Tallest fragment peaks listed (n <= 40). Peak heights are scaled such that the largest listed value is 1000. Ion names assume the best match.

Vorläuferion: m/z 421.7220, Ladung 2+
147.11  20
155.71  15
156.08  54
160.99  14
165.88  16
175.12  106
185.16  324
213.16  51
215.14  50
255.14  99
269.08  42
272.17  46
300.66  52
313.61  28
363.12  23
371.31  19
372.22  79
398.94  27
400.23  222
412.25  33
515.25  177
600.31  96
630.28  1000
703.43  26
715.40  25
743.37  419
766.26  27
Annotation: y1 175.12, y2 272.17, y3 400.23, y4 515.25, y5 630.28, y6 743.37, b2 213.16, y2-NH3 255.14, a2 185.16
What it could be:
- VLDDQPR (very high, 99%)
PTMs: none | Elemental formula: C35H59N11O13 | Mass error: +0.1 ppm | Share of listed intensity explained: 79% | Protein: Centrosomal protein of 131 kDa (CEP131, Q9UPN4) | Protein positions: 128-134 | Neutral mass: 841.429 Da | Specificity: one end was not made by the enzyme | Stretches of unproven order: none

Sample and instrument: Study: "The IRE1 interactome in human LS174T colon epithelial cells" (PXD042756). Sampled organism(s): Homo sapiens. Sample details: strain: LS174T; material: colon epithelial cell line. Digestion was done with trypsin. Spectra from Q Exactive. Processing: isotope clusters collapsed and converted to charge 1; other peaks left as measured.